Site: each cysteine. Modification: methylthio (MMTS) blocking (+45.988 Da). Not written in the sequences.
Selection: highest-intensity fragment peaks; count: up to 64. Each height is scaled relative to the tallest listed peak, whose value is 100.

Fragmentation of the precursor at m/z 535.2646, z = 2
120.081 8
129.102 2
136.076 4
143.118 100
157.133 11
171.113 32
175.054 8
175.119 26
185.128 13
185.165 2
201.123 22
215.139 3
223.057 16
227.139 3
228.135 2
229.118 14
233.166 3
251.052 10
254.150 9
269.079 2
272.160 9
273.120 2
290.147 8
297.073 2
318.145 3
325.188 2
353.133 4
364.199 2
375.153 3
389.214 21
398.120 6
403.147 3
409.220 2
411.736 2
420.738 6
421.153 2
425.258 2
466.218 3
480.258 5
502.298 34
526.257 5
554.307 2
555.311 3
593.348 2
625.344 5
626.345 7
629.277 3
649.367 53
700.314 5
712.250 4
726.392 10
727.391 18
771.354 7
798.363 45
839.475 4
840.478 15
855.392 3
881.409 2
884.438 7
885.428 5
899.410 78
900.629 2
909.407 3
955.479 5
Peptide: GITCFLVDR
Estimated probability: 99%
Also possible: none found
PTMs: only the fixed ones
Precursor mass error: +4.7 ppm
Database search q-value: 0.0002
From protein: Short/branched chain specific acyl-CoA dehydrogenase, mitochondrial (Acadsb, P70584)
Residues: 231-239
Organism: Rattus norvegicus
Ions assigned:
| m/z | ion |
|---|---|
| 120.081 | immonium F |
| 143.118 | a2+ |
| 171.113 | b2+ |
| 175.119 | y1+ |
| 215.139 | int. IT |
| 223.057 | int. TC-CO |
| 251.052 | int. TC |
| 254.150 | b3-H2O+ |
| 269.079 | int. CF-CO |
| 272.160 | b3+ |
| 273.120 | y2-NH3+ |
| 290.147 | y2+ |
| 297.073 | int. CF |
| 325.188 | y5++ |
| 389.214 | y3+ |
| 398.120 | int. TCF |
| 403.147 | b4-H2O+ |
| 421.153 | b4+ |
| 502.298 | y4+ |
| 526.257 | prec-H2O++ |
| 649.367 | y5+ |
| 798.363 | y6+ |
| 881.409 | y7-H2O+ |
| 899.410 | y7+ |

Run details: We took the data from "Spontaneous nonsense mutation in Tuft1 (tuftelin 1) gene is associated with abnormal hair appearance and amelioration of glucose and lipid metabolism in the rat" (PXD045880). Sample from Rattus norvegicus. Sample conditions: strain: BXH6 recombinant inbred; material: liver; genotype: wild type. Protein digestion was performed with trypsin. Acquisition details: instrument Orbitrap Exploris 480, fragmentation HCD.